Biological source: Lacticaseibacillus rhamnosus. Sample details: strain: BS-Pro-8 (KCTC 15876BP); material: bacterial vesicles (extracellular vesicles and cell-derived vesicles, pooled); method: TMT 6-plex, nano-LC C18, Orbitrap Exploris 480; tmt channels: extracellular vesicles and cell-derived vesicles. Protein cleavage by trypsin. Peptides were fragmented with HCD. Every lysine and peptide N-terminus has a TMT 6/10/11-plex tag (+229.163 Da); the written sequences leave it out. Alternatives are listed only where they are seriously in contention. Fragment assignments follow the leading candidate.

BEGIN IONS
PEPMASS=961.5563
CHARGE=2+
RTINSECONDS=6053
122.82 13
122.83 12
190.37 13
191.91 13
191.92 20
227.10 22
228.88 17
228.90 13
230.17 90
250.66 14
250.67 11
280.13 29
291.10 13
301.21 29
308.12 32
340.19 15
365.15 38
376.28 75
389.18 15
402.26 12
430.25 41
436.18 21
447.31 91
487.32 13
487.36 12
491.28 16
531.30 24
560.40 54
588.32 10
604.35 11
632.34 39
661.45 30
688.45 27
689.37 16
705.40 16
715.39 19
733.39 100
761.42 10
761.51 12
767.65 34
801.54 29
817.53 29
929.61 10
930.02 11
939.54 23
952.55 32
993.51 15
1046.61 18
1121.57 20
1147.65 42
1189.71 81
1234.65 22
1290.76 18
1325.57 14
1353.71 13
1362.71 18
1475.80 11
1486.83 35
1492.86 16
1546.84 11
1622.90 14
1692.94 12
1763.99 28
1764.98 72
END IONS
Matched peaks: 376.28 [y1]; 447.31 [y2]; 560.40 [y3]; 688.45 [y4]; 801.54 [y5]; 929.61 [y6]; 1189.71 [y8]; 1290.76 [y9]; 1492.86 [y11]; 301.21 [b1]; 430.25 [b2]; 531.30 [b3]; 632.34 [b4]; 733.39 [b5]; 993.51 [b7]; 1121.57 [b8]; 1234.65 [b9]; 1362.71 [b10]; 1475.80 [b11]; 1546.84 [b12]; 715.39 [b5-H2O]; 402.26 [a2]; 604.35 [a4]; 705.40 [a5]; 952.55 [parent-H2O^2+]; 389.18 [PYQ internal]; 230.17 [cleaved tag]
Rank 1: AETTTPYQLQIAK (prob. 0.99)
Chemical formula: C81[13C]8H146N18[15N]2O26; Calculated mass: 1921.0926 Da; Mass error: +2.8 ppm; Explained intensity: 55%; Observed mass: 1921.098 Da; Residues the ladder does not order: P6-Y7